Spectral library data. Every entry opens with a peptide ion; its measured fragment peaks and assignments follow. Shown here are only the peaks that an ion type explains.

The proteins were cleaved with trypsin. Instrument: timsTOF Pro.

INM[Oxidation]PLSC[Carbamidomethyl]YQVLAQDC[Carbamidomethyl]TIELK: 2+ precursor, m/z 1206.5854
375.167	1	b3+
389.238	1	y3+
585.303	2	b5+
878.426	1	y7+
995.428	1	b8+
1006.485	2	y8+
1077.519	4	y9+
1190.604	3	y10+
1222.552	2	b10+
1289.677	1	y11+
1335.641	1	b11+
2037.991	6	y17+
2185.028	5	y18+
2299.075	1	y19+
2412.154	100	precursor+
Estimated probability: 99%